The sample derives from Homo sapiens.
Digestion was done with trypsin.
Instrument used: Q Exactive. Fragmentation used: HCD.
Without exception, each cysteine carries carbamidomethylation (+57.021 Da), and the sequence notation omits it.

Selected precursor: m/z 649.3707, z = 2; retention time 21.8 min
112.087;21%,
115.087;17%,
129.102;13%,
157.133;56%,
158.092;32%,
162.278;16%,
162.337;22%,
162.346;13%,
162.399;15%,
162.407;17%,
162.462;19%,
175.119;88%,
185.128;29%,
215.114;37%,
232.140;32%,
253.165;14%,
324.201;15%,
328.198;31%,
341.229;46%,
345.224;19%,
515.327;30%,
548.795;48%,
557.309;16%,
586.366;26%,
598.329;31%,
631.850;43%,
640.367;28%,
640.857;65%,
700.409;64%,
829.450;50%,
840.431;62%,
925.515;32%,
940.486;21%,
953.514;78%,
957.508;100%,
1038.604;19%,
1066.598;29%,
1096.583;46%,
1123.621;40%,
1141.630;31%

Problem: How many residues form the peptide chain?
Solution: 12 residues long.

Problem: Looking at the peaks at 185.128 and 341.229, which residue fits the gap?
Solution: A difference of 156.101 is observed; it matches arginine (R), residue mass 156.101.

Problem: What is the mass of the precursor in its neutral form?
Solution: It comes to 1296.727 Da, via (m/z − 1.00728) × 2.

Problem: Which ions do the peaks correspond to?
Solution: 957.508: y9; 175.119: y1; 953.514: b9; 640.857: p-NH3++; 700.409: y7; 840.431: b8; 157.133: a2; 829.450: y8; 548.795: y10-NH3++; 341.229: b3; 1096.583: y10-NH3; 1123.621: b11; 215.114: y2-NH3; 158.092: y1-NH3; 232.140: y2; 925.515: a9; 598.329: b5; 328.198: y3-NH3; 515.327: y5; 1066.598: b10; 185.128: b2; 640.367: p-H2O++; 586.366: y6; 112.087: imm(R-NH3); 940.486: y9-NH3; 1038.604: a10; 345.224: y3; 557.309: y10++; 324.201: b3-NH3

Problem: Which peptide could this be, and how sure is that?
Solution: ALRQENAGLLGR
Reliability: 99%
Next best: none in contention

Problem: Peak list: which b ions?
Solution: b2, b3, b5, b8, b9, b10 and b11.

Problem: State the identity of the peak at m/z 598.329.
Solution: Peak m/z 598.329 -> b5: the first 5 residues (ALRQE), charge 1+.